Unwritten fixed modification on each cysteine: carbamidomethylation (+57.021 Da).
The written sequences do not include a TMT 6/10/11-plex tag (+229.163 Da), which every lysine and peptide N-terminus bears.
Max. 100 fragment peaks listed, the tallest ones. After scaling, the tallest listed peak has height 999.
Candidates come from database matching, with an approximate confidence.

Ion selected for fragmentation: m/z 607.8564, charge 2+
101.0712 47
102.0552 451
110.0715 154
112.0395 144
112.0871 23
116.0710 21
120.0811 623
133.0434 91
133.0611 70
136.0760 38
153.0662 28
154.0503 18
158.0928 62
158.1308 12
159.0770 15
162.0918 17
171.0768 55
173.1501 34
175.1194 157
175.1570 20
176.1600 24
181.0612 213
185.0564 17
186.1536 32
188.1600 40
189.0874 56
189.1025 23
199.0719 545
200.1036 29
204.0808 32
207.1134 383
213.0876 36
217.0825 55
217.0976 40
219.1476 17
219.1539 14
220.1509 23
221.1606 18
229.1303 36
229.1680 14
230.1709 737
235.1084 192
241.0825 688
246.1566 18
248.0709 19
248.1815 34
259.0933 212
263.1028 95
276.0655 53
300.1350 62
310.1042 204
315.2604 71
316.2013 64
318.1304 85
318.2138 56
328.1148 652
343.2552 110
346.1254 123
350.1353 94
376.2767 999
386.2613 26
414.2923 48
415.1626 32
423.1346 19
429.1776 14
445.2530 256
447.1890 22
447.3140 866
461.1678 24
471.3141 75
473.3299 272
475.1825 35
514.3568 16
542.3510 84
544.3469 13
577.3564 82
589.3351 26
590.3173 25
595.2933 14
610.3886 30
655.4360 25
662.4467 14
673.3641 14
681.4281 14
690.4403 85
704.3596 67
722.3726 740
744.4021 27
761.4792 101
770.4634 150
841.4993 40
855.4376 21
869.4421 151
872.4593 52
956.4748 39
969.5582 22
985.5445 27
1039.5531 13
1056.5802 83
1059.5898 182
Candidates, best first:
1. LQALDAQAR, probability 0.90
Modified residues: only the fixed ones; Formula: C49[13C]4H92N15[15N]O16; Order not fixed by the main ion series: none
Interpreted peaks:
m/z 101.0712: Q immonium
m/z 112.0871: R-NH3 immonium
m/z 158.0928: y1-NH3
m/z 175.1194: y1
m/z 229.1303: y2-NH3
m/z 230.1709: cleaved tag
m/z 246.1566: y2
m/z 315.2604: a1
m/z 343.2552: b1
m/z 445.2530: y4
m/z 471.3141: b2
m/z 514.3568: a3
m/z 542.3510: b3
m/z 655.4360: b4
m/z 673.3641: y6
m/z 744.4021: y7
m/z 770.4634: b5
m/z 841.4993: b6
m/z 855.4376: y8-NH3
m/z 872.4593: y8
m/z 969.5582: b7

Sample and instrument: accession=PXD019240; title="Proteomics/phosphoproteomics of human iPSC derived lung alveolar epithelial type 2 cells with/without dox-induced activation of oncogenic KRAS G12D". The specimen is from Homo sapiens. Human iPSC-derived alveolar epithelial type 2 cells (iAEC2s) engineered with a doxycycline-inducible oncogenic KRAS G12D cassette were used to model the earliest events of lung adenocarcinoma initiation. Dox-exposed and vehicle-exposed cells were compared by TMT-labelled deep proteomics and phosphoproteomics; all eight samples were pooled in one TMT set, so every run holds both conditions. Recorded for this sample: strain: iPSC line with NKX2-1 GFP and SFTPC tdTomato reporters; material: iPSC-derived alveolar epithelial type 2 cells; genotype: doxycycline-inducible KRAS G12D in AAVS1; extract: whole proteome; tmt mix: doxycycline vs vehicle. Peptides were produced with trypsin as the protease. The peptides were measured on Q Exactive HF-X. Processing: isotope clusters collapsed and converted to charge 1; other peaks left as measured.